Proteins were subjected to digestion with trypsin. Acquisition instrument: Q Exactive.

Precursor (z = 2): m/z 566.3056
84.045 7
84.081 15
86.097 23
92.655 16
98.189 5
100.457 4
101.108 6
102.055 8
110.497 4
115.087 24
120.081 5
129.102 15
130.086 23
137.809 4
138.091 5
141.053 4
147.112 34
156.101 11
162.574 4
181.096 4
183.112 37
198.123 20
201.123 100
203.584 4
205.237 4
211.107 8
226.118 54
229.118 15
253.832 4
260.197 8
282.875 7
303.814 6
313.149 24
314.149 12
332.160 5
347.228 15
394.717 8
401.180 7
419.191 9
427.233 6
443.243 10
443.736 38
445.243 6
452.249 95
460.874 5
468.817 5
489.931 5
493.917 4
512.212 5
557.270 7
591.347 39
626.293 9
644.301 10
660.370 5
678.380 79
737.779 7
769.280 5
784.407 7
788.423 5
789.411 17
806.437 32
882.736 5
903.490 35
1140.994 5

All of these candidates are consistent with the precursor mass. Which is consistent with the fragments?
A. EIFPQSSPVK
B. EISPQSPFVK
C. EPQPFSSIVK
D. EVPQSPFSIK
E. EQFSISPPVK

D fits best. The b and y ions that match come to 2 for A, 2 for B, 1 for C, 9 for D and 1 for E.

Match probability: 0.99
Annotated peaks:
m/z 84.045: immonium E-H2O
m/z 84.081: immonium K-NH3
m/z 86.097: immonium L/I
m/z 101.108: immonium K
m/z 102.055: a1
m/z 120.081: immonium F
m/z 129.102: y1-H2O
m/z 130.086: y1-NH3
m/z 147.112: y1
m/z 198.123: internal PQ-CO
m/z 201.123: a2
m/z 211.107: b2-H2O
m/z 226.118: internal PQ
m/z 229.118: b2
m/z 260.197: y2
m/z 313.149: internal PQS
m/z 314.149: internal SPF-H2O
m/z 332.160: internal SPF
m/z 347.228: y3
m/z 394.717: y7-H2O++
m/z 419.191: internal SPFS
m/z 443.243: y8-H2O++
m/z 443.736: y8-NH3++
m/z 445.243: internal PFSI
m/z 452.249: y8++
m/z 557.270: internal PQSPF
m/z 591.347: y5
m/z 644.301: internal PQSPFS
m/z 660.370: y6-H2O
m/z 678.380: y6
m/z 788.423: y7-H2O
m/z 789.411: y7-NH3
m/z 806.437: y7
m/z 903.490: y8